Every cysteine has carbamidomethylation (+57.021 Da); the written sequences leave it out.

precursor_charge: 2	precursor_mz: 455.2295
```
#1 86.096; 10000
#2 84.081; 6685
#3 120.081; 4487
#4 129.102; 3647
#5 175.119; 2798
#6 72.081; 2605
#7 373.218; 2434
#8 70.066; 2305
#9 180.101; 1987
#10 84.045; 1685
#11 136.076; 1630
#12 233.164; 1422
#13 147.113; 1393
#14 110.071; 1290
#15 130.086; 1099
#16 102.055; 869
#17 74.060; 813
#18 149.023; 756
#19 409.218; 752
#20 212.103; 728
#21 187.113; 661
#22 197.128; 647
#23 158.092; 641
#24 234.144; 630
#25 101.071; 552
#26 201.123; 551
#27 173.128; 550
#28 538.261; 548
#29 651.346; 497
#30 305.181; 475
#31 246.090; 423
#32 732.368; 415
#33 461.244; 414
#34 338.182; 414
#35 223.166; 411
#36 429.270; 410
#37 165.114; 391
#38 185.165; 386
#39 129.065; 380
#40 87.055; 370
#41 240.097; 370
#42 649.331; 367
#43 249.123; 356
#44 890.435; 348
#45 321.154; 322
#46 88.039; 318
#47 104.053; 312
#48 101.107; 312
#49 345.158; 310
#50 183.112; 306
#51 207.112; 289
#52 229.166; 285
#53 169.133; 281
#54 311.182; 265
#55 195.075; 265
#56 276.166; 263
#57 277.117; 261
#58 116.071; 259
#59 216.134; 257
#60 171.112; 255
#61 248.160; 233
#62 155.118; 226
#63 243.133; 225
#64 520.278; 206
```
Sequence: QELEAYR with an M+1 precursor (confidence 0.80); alternatively LM(ox)MNVASK (confidence 0.15)
The evidence is split between these peptides.
Fragment assignments, assuming the first: 175.119 (y1), 338.182 (y2), 409.218 (y3), 538.261 (y4), 651.346 (y5), 158.092 (y1-17), 321.154 (y2-17), 240.097 (b2-18), 101.071 (a1), 84.045 (imm(E-18)), 86.096 (imm(L/I)), 102.055 (imm(E)), 136.076 (imm(Y))

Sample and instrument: Organism of origin: Schistosoma mansoni. Sample conditions: material: male head; time: adult, 45 days after mouse infection; sex: male. Proteins were proteolysed with trypsin.